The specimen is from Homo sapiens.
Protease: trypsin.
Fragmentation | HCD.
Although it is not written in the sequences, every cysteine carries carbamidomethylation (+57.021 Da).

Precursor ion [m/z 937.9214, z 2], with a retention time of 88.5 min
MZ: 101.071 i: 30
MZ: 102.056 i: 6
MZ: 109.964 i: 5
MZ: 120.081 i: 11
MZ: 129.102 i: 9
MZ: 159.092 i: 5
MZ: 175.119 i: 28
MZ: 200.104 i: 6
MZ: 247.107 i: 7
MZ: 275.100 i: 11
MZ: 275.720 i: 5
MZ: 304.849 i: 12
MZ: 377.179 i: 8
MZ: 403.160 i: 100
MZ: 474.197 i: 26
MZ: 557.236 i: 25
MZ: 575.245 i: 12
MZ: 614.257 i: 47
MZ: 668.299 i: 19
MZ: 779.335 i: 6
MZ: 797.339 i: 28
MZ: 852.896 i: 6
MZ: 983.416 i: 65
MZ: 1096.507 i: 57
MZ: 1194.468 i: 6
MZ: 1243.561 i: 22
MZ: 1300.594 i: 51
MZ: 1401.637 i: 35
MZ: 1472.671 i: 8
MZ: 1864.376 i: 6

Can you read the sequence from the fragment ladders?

Precursor: m/z 937.9214; charge: 2+; neutral mass: 1873.828 Da.

Take water plus a proton (19.018) as the start and read the y series from the C-terminus:
y1 175.119: +156.101 = R
y3 377.179: +202.060 = a mass that would fit A + M, or D + S
y5 668.299: +291.120 = a mass that would fit Q + Y
y6 797.339: +129.040 = E
y7 983.416: +186.077 = W
y8 1096.507: +113.091 = L/I
y9 1243.561: +147.054 = F
y10 1300.594: +57.033 = G
y11 1401.637: +101.043 = T
y12 1472.671: +71.034 = A
Difference between MH+ and the last y ion: 402.16 = residues not identified by this step

In the b series, reading runs from the N-terminus and begins at a proton (1.007):
b2 275.100: +274.093 = a mass that would fit C(+57.02) + N
b3 403.160: +128.060 = Q
b4 474.197: +71.037 = A
b5 575.245: +101.048 = T
b7 779.335: +204.090 = a mass that would fit F + G

Combined: {274.093}QATGFLWE{291.120}{202.060}R. These steps give only the mass of each gap. L stands for leucine or isoleucine, which have the same mass.

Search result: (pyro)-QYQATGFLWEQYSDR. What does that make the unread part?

(pyro)-QY accounts for the 274.093 gap (calc. 274.095).
QY accounts for the 291.120 gap (calc. 291.122).
SD accounts for the 202.060 gap (calc. 202.059).
Peptide mass: 1873.827 Da (calculated).

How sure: 0.99
Fragment assignments: 101.071 imm. Q, 102.056 imm. E, 120.081 imm. F, 159.092 imm. W, 175.119 y1, 200.104 internal QA, 247.107 a2, 275.100 b2, 377.179 y3, 403.160 b3, 474.197 b4, 557.236 b5-H2O, 575.245 b5, 614.257 b6-H2O, 668.299 y5, 779.335 b7, 797.339 y6, 983.416 y7, 1096.507 y8, 1243.561 y9, 1300.594 y10, 1401.637 y11, 1472.671 y12